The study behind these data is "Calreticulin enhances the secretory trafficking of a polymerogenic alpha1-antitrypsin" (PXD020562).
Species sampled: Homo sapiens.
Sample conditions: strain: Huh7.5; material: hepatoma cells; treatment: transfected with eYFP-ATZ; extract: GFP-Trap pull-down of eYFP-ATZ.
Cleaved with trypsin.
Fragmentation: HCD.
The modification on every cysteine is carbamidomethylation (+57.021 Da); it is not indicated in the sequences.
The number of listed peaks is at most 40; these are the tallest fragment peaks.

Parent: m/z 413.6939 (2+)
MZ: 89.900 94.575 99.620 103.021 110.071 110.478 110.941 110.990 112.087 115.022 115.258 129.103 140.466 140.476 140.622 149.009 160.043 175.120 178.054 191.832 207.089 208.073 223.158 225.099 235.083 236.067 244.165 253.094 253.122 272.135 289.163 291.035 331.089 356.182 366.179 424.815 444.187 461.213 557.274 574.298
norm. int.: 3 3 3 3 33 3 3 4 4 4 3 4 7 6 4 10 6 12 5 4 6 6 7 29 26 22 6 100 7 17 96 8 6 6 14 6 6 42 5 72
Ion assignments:
ion	m/z
y1	175.120
y2	289.163
y4	461.213
y5	574.298
y6++	356.182
b2	253.094
b3	366.179
y2-NH3	272.135
y4-NH3	444.187
y5-NH3	557.274
b2-H2O	235.083
a2	225.099
immonium H	110.071
immonium R-NH3	112.087
Ranked matches:
- DHLGDNR - 99%
PTMs: none; Chemical formula: C32H51N13O13; Error: +0.4 ppm; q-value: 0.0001; Taxon: Homo sapiens; Measured neutral mass: 825.373 Da; Order not shown by the fragments: G4-D5